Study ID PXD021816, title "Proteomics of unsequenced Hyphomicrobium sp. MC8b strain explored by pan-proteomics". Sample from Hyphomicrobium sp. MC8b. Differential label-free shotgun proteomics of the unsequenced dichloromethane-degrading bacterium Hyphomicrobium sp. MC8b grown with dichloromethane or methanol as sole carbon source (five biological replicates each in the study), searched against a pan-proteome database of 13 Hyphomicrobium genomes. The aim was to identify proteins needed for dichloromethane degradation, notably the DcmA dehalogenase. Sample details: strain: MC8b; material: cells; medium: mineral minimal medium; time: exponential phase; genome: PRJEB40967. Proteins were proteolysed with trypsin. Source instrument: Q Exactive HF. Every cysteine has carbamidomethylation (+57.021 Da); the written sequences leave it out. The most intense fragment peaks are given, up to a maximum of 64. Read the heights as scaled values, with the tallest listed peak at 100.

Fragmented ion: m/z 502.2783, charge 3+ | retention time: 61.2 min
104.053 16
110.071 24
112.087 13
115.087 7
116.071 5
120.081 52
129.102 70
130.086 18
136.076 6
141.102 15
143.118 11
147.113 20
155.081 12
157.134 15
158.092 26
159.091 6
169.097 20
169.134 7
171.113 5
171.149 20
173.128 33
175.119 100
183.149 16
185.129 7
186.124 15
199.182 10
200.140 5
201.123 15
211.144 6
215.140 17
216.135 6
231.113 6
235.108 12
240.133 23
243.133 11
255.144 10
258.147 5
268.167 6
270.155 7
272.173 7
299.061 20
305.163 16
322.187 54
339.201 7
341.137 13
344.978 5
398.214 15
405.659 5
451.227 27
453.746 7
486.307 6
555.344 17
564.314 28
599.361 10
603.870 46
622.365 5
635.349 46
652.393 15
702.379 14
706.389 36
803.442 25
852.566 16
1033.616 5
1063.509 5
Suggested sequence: ISKIEMPAAIEFR [firm, 99%]
Chemical formula: C68H113N17O19S
Explained intensity: 55%
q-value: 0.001
Observed mass: 1503.813 Da
Identified fragments:
104.053 16 immonium M
110.071 24 none
112.087 13 immonium R-NH3
115.087 7 none
116.071 5 none
120.081 52 immonium F
129.102 70 none
130.086 18 none
136.076 6 none
141.102 15 int(PA-CO)
143.118 11 none
147.113 20 none
155.081 12 none
157.134 15 int(AI-CO)
158.092 26 y1-NH3
159.091 6 none
169.097 20 int(PA)
169.134 7 none
171.113 5 none
171.149 20 none
173.128 33 a2
175.119 100 y1
183.149 16 none
185.129 7 int(AI)
186.124 15 none
199.182 10 none
200.140 5 none
201.123 15 b2
211.144 6 none
215.140 17 int(IE-CO)
216.135 6 int(SK)
231.113 6 none
235.108 12 none
240.133 23 int(PAA)
243.133 11 int(IE)
255.144 10 none
258.147 5 none
268.167 6 none
270.155 7 none
272.173 7 none
299.061 20 none
305.163 16 y2-NH3
322.187 54 y2
339.201 7 none
341.137 13 none
344.978 5 none
398.214 15 none
405.659 5 none
451.227 27 y3
453.746 7 none
486.307 6 none
555.344 17 none
564.314 28 y4
599.361 10 none
603.870 46 none
622.365 5 none
635.349 46 y5
652.393 15 none
702.379 14 b6
706.389 36 y6
803.442 25 y7
852.566 16 none
1033.616 5 none
1063.509 5 y9